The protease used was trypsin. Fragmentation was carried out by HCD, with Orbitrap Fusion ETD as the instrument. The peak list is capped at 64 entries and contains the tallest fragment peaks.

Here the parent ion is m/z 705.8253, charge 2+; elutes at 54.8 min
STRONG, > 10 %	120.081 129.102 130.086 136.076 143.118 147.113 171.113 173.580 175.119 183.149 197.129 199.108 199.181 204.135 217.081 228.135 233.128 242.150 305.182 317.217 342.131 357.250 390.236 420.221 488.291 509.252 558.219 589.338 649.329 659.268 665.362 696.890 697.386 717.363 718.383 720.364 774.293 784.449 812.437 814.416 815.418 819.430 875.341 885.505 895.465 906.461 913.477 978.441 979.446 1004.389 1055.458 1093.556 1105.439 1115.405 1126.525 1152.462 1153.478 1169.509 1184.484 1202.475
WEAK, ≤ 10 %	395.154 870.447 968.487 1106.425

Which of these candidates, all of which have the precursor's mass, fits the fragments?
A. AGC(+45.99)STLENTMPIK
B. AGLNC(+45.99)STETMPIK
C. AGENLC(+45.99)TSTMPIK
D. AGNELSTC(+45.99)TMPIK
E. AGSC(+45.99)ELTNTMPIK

Choice B, AGLNC(+45.99)STETMPIK.

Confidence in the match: firm
Identified fragments: y1-H2O at 129.102; y1-NH3 at 130.086; y1 at 147.113; b3 at 242.150; y3 at 357.250; y4 at 488.291; y5 at 589.338; y6 at 718.383; y7 at 819.430; y8 at 906.461; y9 at 1055.458; y10 at 1169.509